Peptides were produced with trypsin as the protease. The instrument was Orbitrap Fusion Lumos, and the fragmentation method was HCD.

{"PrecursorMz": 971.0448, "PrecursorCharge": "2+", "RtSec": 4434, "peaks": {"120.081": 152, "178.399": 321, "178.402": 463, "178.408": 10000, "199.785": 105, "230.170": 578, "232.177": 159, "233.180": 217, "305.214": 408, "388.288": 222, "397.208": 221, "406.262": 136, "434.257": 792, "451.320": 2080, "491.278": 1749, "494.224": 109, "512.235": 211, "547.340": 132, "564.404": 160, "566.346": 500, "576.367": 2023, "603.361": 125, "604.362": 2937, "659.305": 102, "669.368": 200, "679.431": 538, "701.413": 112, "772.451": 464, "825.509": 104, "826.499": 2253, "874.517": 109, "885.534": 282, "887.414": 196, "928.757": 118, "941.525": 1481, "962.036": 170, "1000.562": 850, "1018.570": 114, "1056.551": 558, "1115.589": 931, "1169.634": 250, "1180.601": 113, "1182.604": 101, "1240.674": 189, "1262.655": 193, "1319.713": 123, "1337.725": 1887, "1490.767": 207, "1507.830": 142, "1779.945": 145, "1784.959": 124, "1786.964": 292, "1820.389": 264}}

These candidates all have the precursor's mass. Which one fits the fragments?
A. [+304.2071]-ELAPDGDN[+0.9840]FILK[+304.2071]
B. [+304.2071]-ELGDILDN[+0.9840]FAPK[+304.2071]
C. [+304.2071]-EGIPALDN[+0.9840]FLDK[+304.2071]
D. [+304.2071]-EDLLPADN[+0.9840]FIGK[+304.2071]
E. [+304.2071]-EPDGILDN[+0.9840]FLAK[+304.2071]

The answer is C.

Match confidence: 0.99
Peak annotations:
| m/z | ion |
|---|---|
| 120.081 | F immonium |
| 305.214 | whole tag |
| 397.208 | int(PALD) |
| 406.262 | a1 |
| 434.257 | b1 |
| 451.320 | y1 |
| 491.278 | b2 |
| 512.235 | int(PALDN[+0.9840]) |
| 566.346 | y2 |
| 576.367 | a3 |
| 604.362 | b3 |
| 659.305 | int(PALDN[+0.9840]F) |
| 669.368 | y9²⁺ |
| 679.431 | y3 |
| 701.413 | b4 |
| 772.451 | b5 |
| 826.499 | y4 |
| 885.534 | b6 |
| 941.525 | y5 |
| 962.036 | precursor-H2O²⁺ |
| 1000.562 | b7 |
| 1056.551 | y6 |
| 1115.589 | b8 |
| 1169.634 | y7 |
| 1240.674 | y8 |
| 1262.655 | b9 |
| 1319.713 | y9-H2O |
| 1337.725 | y9 |
| 1490.767 | b11 |
| 1507.830 | y11 |